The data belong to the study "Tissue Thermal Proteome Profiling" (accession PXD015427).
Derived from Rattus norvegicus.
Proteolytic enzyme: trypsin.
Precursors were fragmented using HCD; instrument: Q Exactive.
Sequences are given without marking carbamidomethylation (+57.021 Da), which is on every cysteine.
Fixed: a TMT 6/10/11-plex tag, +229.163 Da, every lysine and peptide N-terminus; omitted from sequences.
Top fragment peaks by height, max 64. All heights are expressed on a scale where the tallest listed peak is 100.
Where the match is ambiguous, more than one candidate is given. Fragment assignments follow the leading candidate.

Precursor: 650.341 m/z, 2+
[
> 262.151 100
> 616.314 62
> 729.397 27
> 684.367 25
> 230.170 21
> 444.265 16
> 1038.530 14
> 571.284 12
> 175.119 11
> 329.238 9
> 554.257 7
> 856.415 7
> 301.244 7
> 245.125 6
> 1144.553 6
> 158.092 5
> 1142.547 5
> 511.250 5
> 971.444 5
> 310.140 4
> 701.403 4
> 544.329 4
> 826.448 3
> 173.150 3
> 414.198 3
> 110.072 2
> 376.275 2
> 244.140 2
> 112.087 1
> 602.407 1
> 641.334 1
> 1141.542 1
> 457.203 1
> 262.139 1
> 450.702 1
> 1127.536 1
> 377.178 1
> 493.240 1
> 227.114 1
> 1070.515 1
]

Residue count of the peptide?
Its length is 10 residues.

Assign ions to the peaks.
175.119  y1 +R
262.151  y2 +S
377.178  y3 +D
571.284  y5 +PP
684.367  y6 +L
856.415  y8 +GD
971.444  y9 +D
329.238  b1 +V
444.265  b2 +D
616.314  b4 +GD
729.397  b5 +L
826.448  b6 +P
1038.530  b8 +PD
158.092  y1-17
244.140  y2-18
245.125  y2-17
457.203  y4-17
554.257  y5-17
301.244  a1
701.403  a5
641.334  parent-18^2+
310.140  internal-PPD
112.087  imm R-17
230.170  tag ion

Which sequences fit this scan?
VDGDLPPDSR
Estimated probability: 99%